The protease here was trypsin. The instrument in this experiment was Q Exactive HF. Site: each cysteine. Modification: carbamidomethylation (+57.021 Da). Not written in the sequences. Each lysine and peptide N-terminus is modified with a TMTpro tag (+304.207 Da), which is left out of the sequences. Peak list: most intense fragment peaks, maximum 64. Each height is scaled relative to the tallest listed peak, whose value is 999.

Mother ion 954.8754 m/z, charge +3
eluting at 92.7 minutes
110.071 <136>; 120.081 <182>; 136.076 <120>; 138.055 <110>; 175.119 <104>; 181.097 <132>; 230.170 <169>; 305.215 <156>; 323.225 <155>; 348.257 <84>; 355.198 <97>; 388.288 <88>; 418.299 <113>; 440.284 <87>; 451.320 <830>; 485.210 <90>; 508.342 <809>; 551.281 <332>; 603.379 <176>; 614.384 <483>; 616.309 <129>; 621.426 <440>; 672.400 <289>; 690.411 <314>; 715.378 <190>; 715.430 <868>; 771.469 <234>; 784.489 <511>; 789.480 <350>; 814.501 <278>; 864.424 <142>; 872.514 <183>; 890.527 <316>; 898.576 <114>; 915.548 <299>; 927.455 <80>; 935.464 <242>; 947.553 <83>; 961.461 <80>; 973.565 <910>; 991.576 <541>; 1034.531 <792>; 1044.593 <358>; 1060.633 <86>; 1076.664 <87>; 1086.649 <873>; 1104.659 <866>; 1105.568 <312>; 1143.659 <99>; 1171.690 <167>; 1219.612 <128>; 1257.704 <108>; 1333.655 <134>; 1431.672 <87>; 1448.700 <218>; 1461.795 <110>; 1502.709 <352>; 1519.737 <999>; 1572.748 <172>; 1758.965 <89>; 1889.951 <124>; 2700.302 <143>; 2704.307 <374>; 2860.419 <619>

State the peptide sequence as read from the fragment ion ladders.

Since the precursor at m/z 954.8754 has charge 3+, its neutral mass is 2861.604 Da.

The y series goes from the C-terminus, and its starting value is water plus a proton (19.018):
y1 451.320: +432.302 = K(+304.21)
y2 614.384: +163.064 = Y
y3 715.430: +101.046 = T
y4 814.501: +99.071 = V
y5 915.548: +101.047 = T
y6 1044.593: +129.045 = E
y7 1143.659: +99.066 = V
y8 1257.704: +114.045 = N
y10 1461.795: +204.091 = possibly F + G
y ion 1758.965: +297.170 = residues not identified by this step
From: last y ion; to: whole peptide (MH+); difference: 1103.65 = residues not identified by this step

We read the b series from the N-terminus, starting from a proton (1.007):
b1 418.299: +417.292 = L/I with the terminal +304.21
b3 603.379: +185.080 = possibly A + N, or G + Q
b4 690.411: +87.032 = S
b5 789.480: +99.069 = V
b6 890.527: +101.047 = T
b7 991.576: +101.049 = T
b8 1104.659: +113.083 = L/I

What the steps support is L[185.080 Da]SVTTL[297.170 Da][204.091 Da]NVETVTYK; they leave the rest open. L is written for L/I.

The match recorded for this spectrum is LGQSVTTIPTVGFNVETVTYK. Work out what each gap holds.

GQ accounts for the 185.080 gap (calc. 185.080).
PTV accounts for the 297.170 gap (calc. 297.169).
GF accounts for the 204.091 gap (calc. 204.090).
The peptide's calculated mass is 2861.604 Da.

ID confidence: 0.99
What each peak is: 120.081 immonium F | 136.076 immonium Y | 305.215 cleaved tag | 355.198 internal-PTVG | 418.299 b1 | 451.320 y1 | 603.379 b3 | 614.384 y2 | 616.309 internal-PTVGFN | 672.400 b4-H2O | 690.411 b4 | 715.430 y3 | 771.469 b5-H2O | 789.480 b5 | 814.501 y4 | 872.514 b6-H2O | 890.527 b6 | 915.548 y5 | 973.565 b7-H2O | 991.576 b7 | 1044.593 y6 | 1076.664 a8 | 1086.649 b8-H2O | 1104.659 b8 | 1143.659 y7 | 1257.704 y8 | 1461.795 y10 | 1758.965 y13